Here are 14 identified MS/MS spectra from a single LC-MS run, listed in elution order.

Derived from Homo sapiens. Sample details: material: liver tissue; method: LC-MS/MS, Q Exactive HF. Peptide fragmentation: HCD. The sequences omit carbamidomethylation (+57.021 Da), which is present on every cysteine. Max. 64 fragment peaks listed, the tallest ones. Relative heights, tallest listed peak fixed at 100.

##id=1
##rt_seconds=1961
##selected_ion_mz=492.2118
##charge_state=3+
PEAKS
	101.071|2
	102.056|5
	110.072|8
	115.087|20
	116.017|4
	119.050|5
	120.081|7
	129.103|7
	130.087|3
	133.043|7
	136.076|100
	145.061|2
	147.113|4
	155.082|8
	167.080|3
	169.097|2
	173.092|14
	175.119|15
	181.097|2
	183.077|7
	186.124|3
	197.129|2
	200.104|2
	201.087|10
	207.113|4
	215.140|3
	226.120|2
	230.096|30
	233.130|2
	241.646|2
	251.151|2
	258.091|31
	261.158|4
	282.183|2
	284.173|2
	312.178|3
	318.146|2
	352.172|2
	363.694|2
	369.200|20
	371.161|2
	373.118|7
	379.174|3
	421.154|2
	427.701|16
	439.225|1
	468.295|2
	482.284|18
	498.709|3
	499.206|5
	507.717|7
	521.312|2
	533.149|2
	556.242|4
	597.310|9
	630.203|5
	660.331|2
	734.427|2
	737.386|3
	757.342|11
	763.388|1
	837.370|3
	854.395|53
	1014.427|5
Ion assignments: y_1 +R (175.119), y_2 +H (312.178), y_3 +G (369.200), y_4 +I (482.284), y_4^2 (241.646), y_5 +D (597.310), y_6 +C (757.342), y_6^2 (379.174), y_7 +P (854.395), y_7^2 (427.701), y_8 +C (1014.427), y_8^2 (507.717), y_9^2 +P (556.242), b_2 +EA (201.087), y_3-NH3 (352.172), y_4-NH3^2 (233.130), y_7-NH3 (837.370), y_8-H2O^2 (498.709), y_8-NH3^2 (499.206), b_2-H2O (183.077), a_1 (102.056), a_2 (173.092), internal PC-CO (230.096), internal PC (258.091), internal PCD (373.118), internal YPC (421.154), internal CPCD (533.149), internal PCPCD (630.203), immonium H (110.072), immonium C(cam) (133.043), immonium Y (136.076)
Top hit: EAYPCPCDIGHR
Confidence in the match: 99%
Other candidates: none
Mods: only the fixed ones

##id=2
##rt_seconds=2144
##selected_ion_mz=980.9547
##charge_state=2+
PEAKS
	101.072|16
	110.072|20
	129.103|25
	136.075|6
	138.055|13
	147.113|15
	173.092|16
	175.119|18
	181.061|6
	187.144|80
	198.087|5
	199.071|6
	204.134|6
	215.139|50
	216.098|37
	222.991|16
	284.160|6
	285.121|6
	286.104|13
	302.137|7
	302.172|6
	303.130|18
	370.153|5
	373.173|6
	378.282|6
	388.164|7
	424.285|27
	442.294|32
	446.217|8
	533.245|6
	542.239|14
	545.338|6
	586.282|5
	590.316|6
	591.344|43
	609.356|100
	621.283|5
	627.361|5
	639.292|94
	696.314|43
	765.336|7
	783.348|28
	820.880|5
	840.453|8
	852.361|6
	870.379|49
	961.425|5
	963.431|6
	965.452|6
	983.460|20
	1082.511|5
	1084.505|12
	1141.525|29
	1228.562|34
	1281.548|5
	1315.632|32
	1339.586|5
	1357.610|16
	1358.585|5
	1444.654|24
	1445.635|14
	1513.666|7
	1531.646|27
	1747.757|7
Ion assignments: y_3 +HTM (388.164), y_5 +PG (542.239), y_6 +P (639.292), y_7 +G (696.314), y_8 +S (783.348), y_9 +S (870.379), y_10 +L (983.460), y_11 +T (1084.505), y_12 +G (1141.525), y_13 +S (1228.562), y_14 +E (1357.610), y_15 +S (1444.654), b_2 +TL (215.139), b_3 +S (302.172), y_3-H2O (370.153), y_6-H2O (621.283), y_8-H2O (765.336), y_9-H2O (852.361), y_10-H2O (965.452), y_14-H2O (1339.586), y_16-H2O (1513.666), b_3-H2O (284.160), b_6-H2O (586.282), b_10-NH3 (961.425), a_2 (187.144), internal SQ-H2O (198.087), internal SQ (216.098), internal SQS-H2O (285.121), internal SQS (303.130), immonium Q (101.072), immonium H (110.072)
Top hit: TLSQSSESGTLSSGPPGHTM
Confidence in the match: 99%
Other candidates: none
Mods: none

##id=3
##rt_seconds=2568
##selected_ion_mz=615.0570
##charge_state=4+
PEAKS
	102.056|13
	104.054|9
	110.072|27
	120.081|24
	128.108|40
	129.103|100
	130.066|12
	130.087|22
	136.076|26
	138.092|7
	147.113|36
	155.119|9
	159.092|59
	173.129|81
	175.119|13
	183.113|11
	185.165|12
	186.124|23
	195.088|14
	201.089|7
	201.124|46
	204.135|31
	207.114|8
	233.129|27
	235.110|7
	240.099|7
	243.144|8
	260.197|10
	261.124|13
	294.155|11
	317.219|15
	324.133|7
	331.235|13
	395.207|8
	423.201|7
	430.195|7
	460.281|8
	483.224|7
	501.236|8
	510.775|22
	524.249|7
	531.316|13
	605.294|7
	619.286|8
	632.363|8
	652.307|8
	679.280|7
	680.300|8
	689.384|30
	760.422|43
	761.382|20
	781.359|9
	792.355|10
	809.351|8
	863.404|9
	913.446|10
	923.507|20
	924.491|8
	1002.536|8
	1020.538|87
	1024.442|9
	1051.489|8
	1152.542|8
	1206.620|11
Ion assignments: y_1 +K (147.113), y_2 +I (260.197), y_3 +A (331.235), y_4 +E (460.281), y_5 +A (531.316), y_6 +T (632.363), y_7 +G (689.384), y_8 +A (760.422), y_10 +PY (1020.538), y_10^2 (510.775), y_11 +W (1206.620), b_2 +VT (201.124), y_1-H2O (129.103), y_1-NH3 (130.087), y_10-H2O (1002.536), b_2-H2O (183.113), a_2 (173.129), internal GK (186.124), internal GH (195.088), internal AE (201.089), internal YA-CO (207.114), internal PY-CO (233.129), internal YA (235.110), internal GGK (243.144), internal PY (261.124), internal VGH (294.155), internal GHE (324.133), internal TVGH (395.207), internal VGHE (423.201), immonium E (102.056), immonium H (110.072), immonium Y (136.076), immonium W (159.092)
Top hit: VTVGHEQEEGGKWPYAGTAEAIK
Confidence in the match: 99%
Other candidates: none
Mods: none

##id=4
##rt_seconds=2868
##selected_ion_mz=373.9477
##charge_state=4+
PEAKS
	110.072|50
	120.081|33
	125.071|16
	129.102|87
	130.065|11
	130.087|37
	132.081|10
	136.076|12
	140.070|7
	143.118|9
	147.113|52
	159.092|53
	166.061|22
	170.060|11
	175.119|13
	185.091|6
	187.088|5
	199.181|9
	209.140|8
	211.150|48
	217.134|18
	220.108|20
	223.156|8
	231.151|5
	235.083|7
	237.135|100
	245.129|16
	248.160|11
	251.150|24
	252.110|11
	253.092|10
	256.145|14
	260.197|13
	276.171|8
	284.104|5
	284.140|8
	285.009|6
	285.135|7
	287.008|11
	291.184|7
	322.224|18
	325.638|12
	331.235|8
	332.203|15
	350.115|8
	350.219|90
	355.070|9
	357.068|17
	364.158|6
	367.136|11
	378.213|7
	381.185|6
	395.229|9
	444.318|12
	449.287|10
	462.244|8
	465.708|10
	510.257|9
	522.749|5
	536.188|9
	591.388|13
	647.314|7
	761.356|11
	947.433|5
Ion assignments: y_1 +K (147.113), y_2 +T (248.160), y_3 +F (395.229), y_4 +D (510.257), y_5 +H (647.314), y_6 +N (761.356), y_6^2 (381.185), y_7 +W (947.433), y_8^2 +P (522.749), b_2 +VH (237.135), b_3 +L (350.219), b_4 +V (449.287), y_1-H2O (129.102), y_1-NH3 (130.087), y_7-NH3^2 (465.708), a_2 (209.140), a_3 (322.224), internal HL-CO (223.156), internal HL (251.150), internal NH (252.110), internal HD (253.092), internal PW-CO (256.145), internal PW (284.140), internal NHD (367.136), immonium H (110.072), immonium F (120.081), immonium W (159.092)
Top hit: VHLVPWNHDFTK
Confidence in the match: 99%
Other candidates: none
Mods: none

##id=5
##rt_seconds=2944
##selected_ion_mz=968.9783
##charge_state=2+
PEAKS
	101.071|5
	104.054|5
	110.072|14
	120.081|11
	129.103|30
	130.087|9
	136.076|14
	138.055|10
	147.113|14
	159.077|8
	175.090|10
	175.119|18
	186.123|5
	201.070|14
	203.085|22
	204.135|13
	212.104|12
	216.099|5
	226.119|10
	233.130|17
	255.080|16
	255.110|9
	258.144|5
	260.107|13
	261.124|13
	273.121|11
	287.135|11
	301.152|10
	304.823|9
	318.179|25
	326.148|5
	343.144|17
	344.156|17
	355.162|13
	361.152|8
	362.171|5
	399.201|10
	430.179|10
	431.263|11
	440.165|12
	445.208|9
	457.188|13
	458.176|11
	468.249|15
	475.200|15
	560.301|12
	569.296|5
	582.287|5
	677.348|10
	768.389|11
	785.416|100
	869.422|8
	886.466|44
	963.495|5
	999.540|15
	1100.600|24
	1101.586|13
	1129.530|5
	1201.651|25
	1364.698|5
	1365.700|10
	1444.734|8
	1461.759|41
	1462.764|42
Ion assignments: y_1 +K (147.113), y_2 +G (204.135), y_3 +N (318.179), y_4 +I (431.263), y_5 +E (560.301), y_7 +PQ (785.416), y_8 +T (886.466), y_9 +I (999.540), y_10 +T (1100.600), y_11 +T (1201.651), y_12 +Y (1364.698), y_13 +P (1461.759), b_2 +MA (203.085), b_3 +G (260.107), b_4 +T (361.152), b_5 +N (475.200), y_1-H2O (129.103), y_1-NH3 (130.087), y_2-H2O (186.123), y_3-NH3 (301.152), y_7-NH3 (768.389), y_13-NH3 (1444.734), b_4-H2O (343.144), b_5-H2O (457.188), b_5-NH3 (458.176), a_2 (175.090), internal GT (159.077), internal NP (212.104), internal TN (216.099), internal PQ (226.119), internal PY-CO (233.130), internal GTN-H2O (255.110), internal PY (261.124), internal GTN (273.121), internal AGTN (344.156), internal PQE (355.162), internal PYT (362.171), internal PQEI (468.249), internal PQEIN (582.287), internal PYTTIT (677.348), immonium Q (101.071), immonium M (104.054), immonium Y (136.076), y_12 isotope (1365.700), y_13 isotope (1462.764)
Top hit: MAGTNPYTTITPQEINGK as its M+1 isotope
Confidence in the match: 90%
Other candidates: none
Mods: none

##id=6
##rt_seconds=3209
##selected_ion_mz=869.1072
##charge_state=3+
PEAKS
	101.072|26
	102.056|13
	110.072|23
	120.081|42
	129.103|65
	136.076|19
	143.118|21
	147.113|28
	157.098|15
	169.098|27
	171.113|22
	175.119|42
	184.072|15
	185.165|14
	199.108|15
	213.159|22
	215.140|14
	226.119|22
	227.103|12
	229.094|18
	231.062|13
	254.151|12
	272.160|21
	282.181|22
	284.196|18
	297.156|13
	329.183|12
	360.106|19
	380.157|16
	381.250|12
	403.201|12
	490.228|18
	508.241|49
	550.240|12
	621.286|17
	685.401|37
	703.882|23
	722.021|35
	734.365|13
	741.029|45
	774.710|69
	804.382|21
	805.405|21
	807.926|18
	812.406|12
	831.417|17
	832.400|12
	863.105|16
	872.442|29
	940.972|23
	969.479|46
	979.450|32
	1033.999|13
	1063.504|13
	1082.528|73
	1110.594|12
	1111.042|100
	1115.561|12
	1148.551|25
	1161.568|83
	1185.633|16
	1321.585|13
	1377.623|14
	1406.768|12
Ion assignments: y_1 +R (175.119), y_11 (1185.633), y_14^2 +LCR (807.926), y_15^2 +E (872.442), y_16^2 +H (940.972), y_17^2 +G (969.479), y_18^2 +E (1033.999), y_19^2 +P (1082.528), y_20^2 +G (1111.042), y_21^2 +T (1161.568), y_21^3 (774.710), y_22^3 +I (812.406), y_23^3 +G (831.417), b_2 +LG (171.113), b_3 +I (284.196), a_2 (143.118), prec-H2O^3 (863.105), internal GIT-H2O (254.151), internal GIT (272.160), internal GITG (329.183), immonium E (102.056), immonium H (110.072)
Top hit: LGITGPEGHELCRPEAVEAEATLR
Confidence in the match: 90%
Other candidates: none
Mods: only the fixed ones
Another precursor seems to contribute: NNPAIVIIGNNGQIHYDHQNDGASQALASCQR, charge 4, m/z 869.67; its peaks: b_2 (229.094), y_4 (550.240), y_6 (734.365), y_7 (805.405), y_11 (1148.551), y_13 (1377.623)

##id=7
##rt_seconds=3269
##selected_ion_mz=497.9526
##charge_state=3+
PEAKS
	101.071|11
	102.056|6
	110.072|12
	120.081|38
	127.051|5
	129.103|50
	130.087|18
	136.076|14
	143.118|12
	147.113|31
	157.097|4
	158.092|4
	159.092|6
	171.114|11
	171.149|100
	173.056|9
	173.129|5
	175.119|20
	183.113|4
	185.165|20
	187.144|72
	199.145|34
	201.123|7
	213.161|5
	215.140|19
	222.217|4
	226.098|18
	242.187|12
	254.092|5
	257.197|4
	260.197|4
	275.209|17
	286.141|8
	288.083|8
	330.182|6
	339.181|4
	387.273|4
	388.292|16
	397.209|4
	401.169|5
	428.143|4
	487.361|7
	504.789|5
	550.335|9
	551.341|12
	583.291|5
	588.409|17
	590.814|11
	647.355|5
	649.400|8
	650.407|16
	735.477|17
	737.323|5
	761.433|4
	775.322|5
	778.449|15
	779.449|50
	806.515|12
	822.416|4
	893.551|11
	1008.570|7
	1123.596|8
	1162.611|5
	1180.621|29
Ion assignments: y_1 +K (147.113), y_2 +K (275.209), y_3 +L (388.292), y_4 +V (487.361), y_5 +T (588.409), y_6 +F (735.477), y_7 +A (806.515), y_8 +S (893.551), y_9 +D (1008.570), y_9^2 (504.789), y_10 +D (1123.596), y_11 +G (1180.621), y_11^2 (590.814), y_12^2 +I (647.355), b_2 +VV (199.145), y_1-H2O (129.103), y_1-NH3 (130.087), y_2-H2O (257.197), y_11-H2O (1162.611), a_2 (171.149), internal IG-CO (143.118), internal IG (171.114), internal GD (173.056), internal TV-CO (173.129), internal TV-H2O (183.113), internal VI-CO (185.165), internal TV (201.123), internal VI (213.161), internal LK (242.187), internal IGD (286.141), internal GDD (288.083), internal IGDD (401.169), immonium F (120.081)
Top hit: VVIGDDSAFTVLKK
Confidence in the match: 99%
Other candidates: none
Mods: none

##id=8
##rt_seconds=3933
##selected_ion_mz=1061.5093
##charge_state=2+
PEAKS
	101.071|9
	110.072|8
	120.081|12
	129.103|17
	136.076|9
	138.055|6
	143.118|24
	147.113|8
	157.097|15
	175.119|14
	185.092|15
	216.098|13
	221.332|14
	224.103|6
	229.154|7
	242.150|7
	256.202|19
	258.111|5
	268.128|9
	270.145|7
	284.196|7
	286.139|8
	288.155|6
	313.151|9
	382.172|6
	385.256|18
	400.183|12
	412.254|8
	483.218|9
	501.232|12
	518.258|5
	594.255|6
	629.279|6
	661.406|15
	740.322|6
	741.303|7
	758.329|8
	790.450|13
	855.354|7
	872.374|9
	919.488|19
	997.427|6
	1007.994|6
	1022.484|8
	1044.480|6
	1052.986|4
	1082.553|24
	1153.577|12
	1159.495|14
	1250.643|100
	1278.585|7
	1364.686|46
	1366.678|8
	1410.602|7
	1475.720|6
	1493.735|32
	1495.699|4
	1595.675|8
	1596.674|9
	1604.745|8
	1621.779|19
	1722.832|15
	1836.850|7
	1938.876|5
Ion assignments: y_2 +PL (229.154), y_3 +R (385.256), y_5 +YI (661.406), y_6 +E (790.450), y_7 +E (919.488), y_8 +Y (1082.553), y_9 +A (1153.577), y_10 +P (1250.643), y_11 +N (1364.686), y_12 +E (1493.735), y_13 +Q (1621.779), y_14 +T (1722.832), b_2 +SP (185.092), b_3 +T (286.139), b_4 +N (400.183), b_5 +T (501.232), b_7 +QE (758.329), b_8 +N (872.374), y_12-H2O (1475.720), y_13-NH3 (1604.745), b_3-H2O (268.128), b_4-H2O (382.172), b_5-H2O (483.218), b_7-H2O (740.322), b_7-NH3 (741.303), b_8-NH3 (855.354), a_2 (157.097), prec-NH3^2 (1052.986), internal TN (216.098), internal PTN (313.151), immonium Q (101.071), immonium Y (136.076)
Top hit: SPTNTQENPAYEEYIRPL
Confidence in the match: 99%
Other candidates: none
Mods: none

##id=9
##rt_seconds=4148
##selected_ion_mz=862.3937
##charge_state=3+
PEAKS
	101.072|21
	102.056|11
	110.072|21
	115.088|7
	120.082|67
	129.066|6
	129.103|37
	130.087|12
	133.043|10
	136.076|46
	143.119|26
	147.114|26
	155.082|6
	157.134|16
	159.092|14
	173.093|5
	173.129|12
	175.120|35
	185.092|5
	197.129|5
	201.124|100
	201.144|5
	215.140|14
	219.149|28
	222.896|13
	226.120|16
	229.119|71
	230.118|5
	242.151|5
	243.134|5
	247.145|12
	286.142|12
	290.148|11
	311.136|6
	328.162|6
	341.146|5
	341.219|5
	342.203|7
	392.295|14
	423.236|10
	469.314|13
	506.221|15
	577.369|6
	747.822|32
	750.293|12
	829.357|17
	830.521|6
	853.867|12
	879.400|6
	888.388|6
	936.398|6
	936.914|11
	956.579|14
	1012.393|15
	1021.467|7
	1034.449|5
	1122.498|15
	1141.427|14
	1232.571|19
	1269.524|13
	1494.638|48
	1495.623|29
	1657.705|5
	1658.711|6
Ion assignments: y_1 +R (175.120), y_2 +D (290.148), y_4 +SE (506.221), y_6 +ED (750.293), y_8 +FD (1012.393), y_9 +E (1141.427), y_10 +K (1269.524), y_12 +PQ (1494.638), y_12^2 (747.822), y_13 +Y (1657.705), y_13^2 (829.357), y_15^2 +DV (936.398), y_17^2 +GI (1021.467), y_19^2 +SN(deam) (1122.498), b_2 +DL (229.119), b_3 +L (342.203), a_2 (201.124), internal PQ (226.120), internal N(deam)GI (286.142), immonium Q (101.072), immonium E (102.056), immonium F (120.082), immonium Y (136.076), y_13 isotope (1658.711)
Top hit: DLLSN(deam)GIDVYPQKEFDEDSEDR
Confidence in the match: 85%
Other candidates: DLLSNGIDVYPQKEFDEDSEDR as its M+1 isotope (confidence 15%)
Mods: deamidation on N5

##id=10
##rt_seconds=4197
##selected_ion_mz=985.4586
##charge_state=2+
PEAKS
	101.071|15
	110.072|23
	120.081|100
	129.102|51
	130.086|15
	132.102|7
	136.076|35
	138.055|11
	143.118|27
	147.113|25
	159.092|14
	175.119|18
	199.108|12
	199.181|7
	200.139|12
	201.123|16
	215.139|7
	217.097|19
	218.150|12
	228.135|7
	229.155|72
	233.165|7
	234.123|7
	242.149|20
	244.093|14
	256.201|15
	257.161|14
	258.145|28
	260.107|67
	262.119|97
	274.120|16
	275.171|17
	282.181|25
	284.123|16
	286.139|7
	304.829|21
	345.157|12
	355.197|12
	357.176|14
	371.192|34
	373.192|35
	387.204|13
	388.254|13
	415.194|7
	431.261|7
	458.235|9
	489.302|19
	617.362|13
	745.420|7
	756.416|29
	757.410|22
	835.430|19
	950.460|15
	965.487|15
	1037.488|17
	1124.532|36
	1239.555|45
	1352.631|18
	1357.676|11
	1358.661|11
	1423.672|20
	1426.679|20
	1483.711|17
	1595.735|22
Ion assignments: y_1 +K (147.113), y_2 +Q (275.171), y_3 +I (388.254), y_4 +T (489.302), y_5 +Q (617.362), y_7 +SM (835.430), y_8 +N(deam) (950.460), y_9 +S (1037.488), y_10 +S (1124.532), y_11 +D (1239.555), y_12 +L (1352.631), y_13 +A (1423.672), y_15 +GD (1595.735), b_2 +FN (262.119), y_1-H2O (129.102), y_1-NH3 (130.086), y_2-H2O (257.161), y_2-NH3 (258.145), b_4-NH3 (415.194), a_2 (234.123), internal GDA (244.093), internal LGD (286.139), internal LGDA (357.176), immonium Q (101.071), immonium F (120.081)
Top hit: FNLGDALDSSN(deam)SMQTIQK
Confidence in the match: 99%
Other candidates: none
Mods: deamidation on N11

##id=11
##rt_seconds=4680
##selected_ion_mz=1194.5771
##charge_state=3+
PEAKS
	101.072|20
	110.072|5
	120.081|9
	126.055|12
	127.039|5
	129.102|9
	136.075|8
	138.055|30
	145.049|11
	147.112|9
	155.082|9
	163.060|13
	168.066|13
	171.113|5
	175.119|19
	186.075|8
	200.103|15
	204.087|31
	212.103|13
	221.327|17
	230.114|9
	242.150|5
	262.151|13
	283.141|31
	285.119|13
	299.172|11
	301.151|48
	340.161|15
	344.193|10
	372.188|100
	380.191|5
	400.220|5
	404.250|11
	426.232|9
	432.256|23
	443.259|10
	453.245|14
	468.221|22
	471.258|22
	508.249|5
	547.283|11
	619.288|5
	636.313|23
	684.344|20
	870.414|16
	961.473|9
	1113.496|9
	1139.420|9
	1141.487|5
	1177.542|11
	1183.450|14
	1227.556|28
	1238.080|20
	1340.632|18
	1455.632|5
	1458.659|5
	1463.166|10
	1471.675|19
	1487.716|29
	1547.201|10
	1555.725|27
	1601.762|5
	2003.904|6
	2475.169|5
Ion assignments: y_1 +R (175.119), y_2 +S (262.151), y_4 +AV (432.256), y_5 +D (547.283), y_6 +H (684.344), y_7 +W (870.414), y_9 +NE (1113.496), y_10 +N (1227.556), y_11 +I (1340.632), y_12 +F (1487.716), y_20 (2475.169), y_20^2 (1238.080), y_24^2 (1471.675), y_26^2 +PA (1555.725), b_3 +ATQ (301.151), b_4 +A (372.188), b_5 +V (471.258), y_3-NH3 (344.193), y_24-NH3^2 (1463.166), y_26-NH3^2 (1547.201), b_2-H2O (155.082), b_3-H2O (283.141), b_5-H2O (453.245), b_10-NH3 (961.473), b_28-H2O^2 (1601.762), a_5 (443.259), internal AV (171.113), internal QA (200.103), internal PN (212.103), internal TQ (230.114), internal QI (242.150), internal QAV (299.172), internal PNQ (340.161), internal PAPN (380.191), internal TQAV (400.220), internal PNQQ (468.221), internal PAPNQ (508.249), internal PAPNQQ (636.313), immonium Q (101.072), immonium H (110.072), immonium F (120.081)
Top hit: ATQAVPAPNQQPEVFCNQIFINNEWHDAVSR as its M+1 isotope
Confidence in the match: 90%
Other candidates: none
Mods: only the fixed ones

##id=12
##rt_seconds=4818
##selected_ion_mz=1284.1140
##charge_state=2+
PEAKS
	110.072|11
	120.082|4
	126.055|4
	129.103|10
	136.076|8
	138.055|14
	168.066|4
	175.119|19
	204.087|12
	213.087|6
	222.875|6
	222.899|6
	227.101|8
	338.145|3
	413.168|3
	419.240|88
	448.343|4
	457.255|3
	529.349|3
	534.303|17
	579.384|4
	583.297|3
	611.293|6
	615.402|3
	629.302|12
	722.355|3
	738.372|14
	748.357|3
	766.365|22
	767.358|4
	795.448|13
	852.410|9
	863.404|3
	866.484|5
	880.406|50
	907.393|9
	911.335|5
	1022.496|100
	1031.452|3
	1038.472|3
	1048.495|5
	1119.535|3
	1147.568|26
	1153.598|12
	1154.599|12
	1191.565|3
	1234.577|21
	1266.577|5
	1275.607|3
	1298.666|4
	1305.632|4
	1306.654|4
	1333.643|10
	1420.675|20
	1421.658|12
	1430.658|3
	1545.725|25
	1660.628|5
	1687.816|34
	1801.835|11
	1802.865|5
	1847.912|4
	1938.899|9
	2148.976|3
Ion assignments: y_1 +R (175.119), y_3 +PF (419.240), y_8 (1022.496), y_10 +PD (1234.577), y_14 (1687.816), y_16 +HN (1938.899), b_6 (629.302), b_7 +H (766.365), b_8 +N (880.406), b_10 +PA (1048.495), b_11 +V (1147.568), b_12 +W (1333.643), b_14 +PD (1545.725), b_19 (2148.976), b_6-H2O (611.293), b_7-H2O (748.357), a_7 (738.372), a_8 (852.410), prec-NH3^2 (1275.607), internal PD (213.087), internal PE (227.101), immonium H (110.072), immonium F (120.082), immonium Y (136.076)
Top hit: SVFGTHHNPAVWPDPEVYDPFR
Confidence in the match: 90%
Other candidates: none
Mods: none

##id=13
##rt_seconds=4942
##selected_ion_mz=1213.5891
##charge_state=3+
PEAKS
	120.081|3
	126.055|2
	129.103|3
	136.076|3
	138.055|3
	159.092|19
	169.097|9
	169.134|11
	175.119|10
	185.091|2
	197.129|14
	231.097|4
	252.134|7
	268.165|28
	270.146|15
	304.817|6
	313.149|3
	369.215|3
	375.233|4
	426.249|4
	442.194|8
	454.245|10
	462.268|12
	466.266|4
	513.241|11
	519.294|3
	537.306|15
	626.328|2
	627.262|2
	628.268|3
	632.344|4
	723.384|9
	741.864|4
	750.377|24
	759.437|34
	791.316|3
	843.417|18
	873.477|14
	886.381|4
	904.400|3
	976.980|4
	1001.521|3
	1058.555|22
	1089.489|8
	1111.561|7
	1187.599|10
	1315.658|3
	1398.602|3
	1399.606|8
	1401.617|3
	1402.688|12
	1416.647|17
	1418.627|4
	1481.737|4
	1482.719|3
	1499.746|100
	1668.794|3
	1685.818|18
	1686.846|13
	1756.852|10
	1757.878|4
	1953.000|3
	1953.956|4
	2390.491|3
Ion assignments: y_1 +R (175.119), y_3 +SI (375.233), y_4 +S (462.268), y_7 +PSL (759.437), y_8 +N (873.477), y_9 +Q (1001.521), y_10 +G (1058.555), y_11 +E (1187.599), y_12 +Q (1315.658), y_13 +S (1402.688), y_14 +P (1499.746), y_14^2 (750.377), y_15 +W (1685.818), y_15^2 (843.417), y_16 +A (1756.852), y_18 +PV (1953.000), y_18^2 (976.980), y_21^2 +PAT (1111.561), y_31^2 (1668.794), b_2 +TE (231.097), b_7 (791.316), b_8 +L (904.400), b_10 +NA (1089.489), b_13 +NNV (1416.647), y_14-H2O (1481.737), y_14-NH3 (1482.719), y_14-NH3^2 (741.864), b_8-H2O (886.381), b_13-H2O (1398.602), b_13-NH3 (1399.606), internal PA (169.097), internal VP-CO (169.134), internal PS (185.091), internal VP (197.129), internal PAT-H2O (252.134), internal VPA (268.165), internal PAT (270.146), internal PSQ (313.149), internal VPAT (369.215), internal PSQE (442.194), internal PVAW (454.245), internal PATPV (466.266), internal PATPVA (537.306), immonium W (159.092)
Top hit: TEATSDWLNANNVPATPVAWPSQEGQNPSLSSIR as its M+1 isotope
Confidence in the match: 85%
Other candidates: none
Mods: none

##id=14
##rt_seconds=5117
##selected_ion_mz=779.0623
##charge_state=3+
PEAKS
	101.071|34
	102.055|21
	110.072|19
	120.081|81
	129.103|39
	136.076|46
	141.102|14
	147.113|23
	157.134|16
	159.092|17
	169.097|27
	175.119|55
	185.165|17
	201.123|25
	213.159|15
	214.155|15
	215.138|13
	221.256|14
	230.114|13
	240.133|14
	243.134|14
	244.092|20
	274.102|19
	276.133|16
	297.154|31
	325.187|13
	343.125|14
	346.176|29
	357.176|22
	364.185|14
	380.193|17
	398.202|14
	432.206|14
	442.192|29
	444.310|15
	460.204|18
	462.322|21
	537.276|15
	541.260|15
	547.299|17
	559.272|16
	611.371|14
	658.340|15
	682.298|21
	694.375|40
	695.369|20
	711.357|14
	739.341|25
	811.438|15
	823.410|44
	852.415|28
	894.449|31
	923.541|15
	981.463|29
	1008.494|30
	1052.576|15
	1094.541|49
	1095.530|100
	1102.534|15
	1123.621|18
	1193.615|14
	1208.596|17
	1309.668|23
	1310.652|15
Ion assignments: y_1 +R (175.119), y_4 +QML (547.299), y_5 +F (694.375), y_6 +E (823.410), y_7 +A (894.449), y_8 +N (1008.494), y_9 +S (1095.530), y_10 +L (1208.596), y_11 +T (1309.668), b_3 +TGD (274.102), b_5 +SV (460.204), b_6 +V (559.272), b_7 +V (658.340), b_4-H2O (343.125), b_5-H2O (442.192), b_6-H2O (541.260), b_8-H2O (711.357), a_5 (432.206), internal APA (240.133), internal PAQ (297.154), internal PAQT (398.202), immonium Q (101.071), immonium E (102.055), immonium F (120.081)
Top hit: TGDSVVVAPAQTLSNAEFQMLR as its M+1 isotope
Confidence in the match: 85%
Other candidates: TGDSVVVAPAQ(deam)TLSNAEFQMLR (confidence 5%)
Mods: none